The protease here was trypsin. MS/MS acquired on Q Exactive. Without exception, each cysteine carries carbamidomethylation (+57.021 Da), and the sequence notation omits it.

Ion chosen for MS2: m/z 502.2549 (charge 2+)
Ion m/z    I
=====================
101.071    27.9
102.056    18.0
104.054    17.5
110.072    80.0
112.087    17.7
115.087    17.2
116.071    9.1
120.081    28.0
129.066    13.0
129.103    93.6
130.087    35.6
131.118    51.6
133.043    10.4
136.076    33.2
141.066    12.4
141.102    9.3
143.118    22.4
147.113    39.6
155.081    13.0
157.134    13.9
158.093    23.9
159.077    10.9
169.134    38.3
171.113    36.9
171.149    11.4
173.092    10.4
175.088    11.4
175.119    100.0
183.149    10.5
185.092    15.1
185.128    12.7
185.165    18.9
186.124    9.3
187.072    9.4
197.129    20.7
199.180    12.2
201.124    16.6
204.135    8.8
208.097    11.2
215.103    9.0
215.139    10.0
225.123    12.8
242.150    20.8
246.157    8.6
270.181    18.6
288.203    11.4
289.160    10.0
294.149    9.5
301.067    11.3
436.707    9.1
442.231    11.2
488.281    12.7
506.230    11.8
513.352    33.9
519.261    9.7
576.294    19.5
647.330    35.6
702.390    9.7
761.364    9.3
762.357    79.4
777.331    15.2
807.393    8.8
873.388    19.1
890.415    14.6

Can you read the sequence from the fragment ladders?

At charge 2+, a precursor m/z of 502.2549 gives a neutral mass of 1002.495 Da.

From a start of water plus a proton (19.018), the y ions read from the C-terminal end:
y1 175.119: +156.101 = R
y2 288.203: +113.084 = L/I
y? 576.294: +288.091 = perhaps C(+57.02) + Q (order unknown)
y? 647.330: +71.036 = A
y? 762.357: +115.027 = D
y? 890.415: +128.058 = Q
What remains between the final y ion and the whole peptide (MH+)? 113.09 = L/I

Together the steps give LQDA{288.091}LR, with each open stretch written as its mass. Mass does not tell L from I, so L stands for either.

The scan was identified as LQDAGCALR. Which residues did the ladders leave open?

- GC(cam)A: calculated 288.089, observed 288.091
Calculated mass 1002.492 Da; observed 1002.495 Da.

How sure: 0.99
Explained peaks: 175.12 is y1, 288.20 is y2, 576.29 is y5, 647.33 is y6, 762.36 is y7, 890.42 is y8, 242.15 is b2, 158.09 is y1-NH3, 873.39 is y8-NH3, 436.71 is y8-H2O++, 225.12 is b2-NH3, 101.07 is immonium Q, 112.09 is immonium R-NH3, 133.04 is immonium C(cam)